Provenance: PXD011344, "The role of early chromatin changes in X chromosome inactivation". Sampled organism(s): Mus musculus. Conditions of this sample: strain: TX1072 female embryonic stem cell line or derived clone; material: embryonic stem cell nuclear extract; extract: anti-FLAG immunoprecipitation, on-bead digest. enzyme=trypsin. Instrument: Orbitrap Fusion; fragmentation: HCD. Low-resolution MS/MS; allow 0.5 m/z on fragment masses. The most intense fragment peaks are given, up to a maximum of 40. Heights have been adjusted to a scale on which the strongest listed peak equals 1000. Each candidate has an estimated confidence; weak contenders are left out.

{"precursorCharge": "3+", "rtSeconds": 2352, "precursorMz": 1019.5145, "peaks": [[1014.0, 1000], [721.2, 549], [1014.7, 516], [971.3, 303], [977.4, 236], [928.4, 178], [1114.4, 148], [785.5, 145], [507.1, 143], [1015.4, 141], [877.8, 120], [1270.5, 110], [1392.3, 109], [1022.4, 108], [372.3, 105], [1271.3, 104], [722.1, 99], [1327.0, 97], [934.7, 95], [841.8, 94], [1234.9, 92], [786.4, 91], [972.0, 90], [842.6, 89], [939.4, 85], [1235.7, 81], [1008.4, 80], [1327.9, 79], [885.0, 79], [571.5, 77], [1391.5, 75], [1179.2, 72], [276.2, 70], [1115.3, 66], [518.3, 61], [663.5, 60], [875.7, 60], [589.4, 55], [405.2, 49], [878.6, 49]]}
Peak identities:
- 276.2: y2
- 405.2: y3
- 518.3: y4
- 589.4: y5
- 1015.4: y10
- 507.1: b8(2+)
- 663.5: b11(2+)
- 785.5: b13(2+)
- 841.8: b14(2+)
- 877.8: b15(2+)
- 934.7: b16(2+)
- 1114.4: b20(2+)
- 1234.9: b23(2+)
- 1270.5: b24(2+)
- 1327.0: b25(2+)
- 885.0: b25(3+)
- 1391.5: b26(2+)
- 971.3: b27(3+)
- 721.2: b12(2+) or y21(3+)
Assignment: RQAQQERDELADEIANSSGKGALALEEK (prob. 99%)
Modified residues: none; Calculated mass: 3055.5170 Da; Explained intensity: 42%; Bond coverage: 13 of 27; Order not shown by the fragments: R1-D8, E9-A11, D12-E13, G19-K20, G21-L23